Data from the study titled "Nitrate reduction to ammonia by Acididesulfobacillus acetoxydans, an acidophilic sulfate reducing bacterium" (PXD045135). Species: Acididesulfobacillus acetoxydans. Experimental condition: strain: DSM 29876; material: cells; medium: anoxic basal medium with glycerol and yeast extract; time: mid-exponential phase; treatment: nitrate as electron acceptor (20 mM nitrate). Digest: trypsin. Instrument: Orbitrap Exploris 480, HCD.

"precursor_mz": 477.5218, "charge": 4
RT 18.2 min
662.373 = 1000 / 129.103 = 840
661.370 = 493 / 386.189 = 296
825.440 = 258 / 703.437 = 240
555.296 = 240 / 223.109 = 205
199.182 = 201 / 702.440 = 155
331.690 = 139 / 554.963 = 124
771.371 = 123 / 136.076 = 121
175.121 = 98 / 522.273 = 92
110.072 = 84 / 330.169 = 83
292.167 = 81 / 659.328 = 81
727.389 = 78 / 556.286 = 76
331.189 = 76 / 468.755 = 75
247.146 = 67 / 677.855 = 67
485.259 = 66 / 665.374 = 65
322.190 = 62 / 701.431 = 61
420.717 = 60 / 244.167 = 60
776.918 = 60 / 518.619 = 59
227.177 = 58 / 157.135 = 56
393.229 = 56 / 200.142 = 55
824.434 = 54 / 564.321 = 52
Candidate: LLQVVDKHTTIHEAFR
Confidence: confident, 99%
PTMs: none
Calculated mass: 1906.0425 Da
Mass error: +8.2 ppm
Share of listed intensity explained: 19%
Protein: Cell division protein FtsZ (ftsZ, A0A8S0WHS3)
Protein positions: 169-184
Protein's organism: Acididesulfobacillus acetoxydans
Precursor neutral mass: 1906.058 Da
Assignments: 175.121 -> y1 +R, 322.190 -> y2 +F, 393.229 -> y3 +A, 522.273 -> y4 +E, 659.328 -> y5 +H, 330.169 -> y5++, 556.286 -> y9++, 677.855 -> y11++ +DK, 727.389 -> y12++ +V, 485.259 -> y12+++, 776.918 -> y13++ +V, 227.177 -> b2 +LL, 199.182 -> a2, 110.072 -> immonium H